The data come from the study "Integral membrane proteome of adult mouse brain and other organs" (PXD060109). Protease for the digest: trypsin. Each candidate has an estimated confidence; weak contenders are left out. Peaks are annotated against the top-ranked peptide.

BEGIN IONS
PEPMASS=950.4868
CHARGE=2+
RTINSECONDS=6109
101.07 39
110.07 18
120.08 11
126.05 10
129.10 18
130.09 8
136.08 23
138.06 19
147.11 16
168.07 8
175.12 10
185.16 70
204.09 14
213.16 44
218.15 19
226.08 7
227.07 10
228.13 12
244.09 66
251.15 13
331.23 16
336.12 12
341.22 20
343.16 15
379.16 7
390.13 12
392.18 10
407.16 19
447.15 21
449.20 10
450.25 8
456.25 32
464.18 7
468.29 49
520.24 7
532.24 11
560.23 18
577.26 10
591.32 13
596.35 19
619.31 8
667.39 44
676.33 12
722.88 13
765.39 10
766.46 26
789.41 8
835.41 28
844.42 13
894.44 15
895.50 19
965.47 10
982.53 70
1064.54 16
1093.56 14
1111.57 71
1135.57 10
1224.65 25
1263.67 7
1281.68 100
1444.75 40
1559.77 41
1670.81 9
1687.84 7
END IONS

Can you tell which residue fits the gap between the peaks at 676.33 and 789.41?
Observed difference: 113.08. Matching residue: leucine or isoleucine (L/I). Residue mass: 113.08.

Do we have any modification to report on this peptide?
No, none to report.

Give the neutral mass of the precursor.
1898.959 Da, which is the difference m/z − 1.00728 multiplied by 2.

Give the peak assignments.
y1 (147.11); y2 (218.15); y3 (331.23); y4 (468.29); y5 (596.35); y6 (667.39); y7 (766.46); y8 (895.50); y9 (982.53); y10 (1111.57); y11 (1224.65); y12 (1281.68); y13 (1444.75); y13²⁺ (722.88); y14 (1559.77); y15 (1687.84); y15²⁺ (844.42); b2 (213.16); b3 (341.22); b4 (456.25); b5 (619.31); b6 (676.33); b7 (789.41); y1-H2O (129.10); y1-NH3 (130.09); y10-H2O (1093.56); y12-H2O (1263.67); y15-NH3 (1670.81); y15-H2O²⁺ (835.41); a2 (185.16); a5 (591.32); internal-VQ (228.13); internal-QD (244.09); internal-HL (251.15); internal-DYG (336.12); internal-VQD (343.16); internal-QDY (407.16); internal-DYGL (449.20); internal-AQHL (450.25); internal-QDYG (464.18); immonium Q (101.07); immonium H (110.07); immonium Y (136.08)

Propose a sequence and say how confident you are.
LVQDYGLESEVAQHLAK (highly likely, 90%)

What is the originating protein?
Glycerol-3-phosphate dehydrogenase, mitochondrial (Gpd2, Q64521), residues 483 to 499.

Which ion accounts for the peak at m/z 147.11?
The signal at m/z 147.11 corresponds to y1, namely the last residue (K), charge 1+.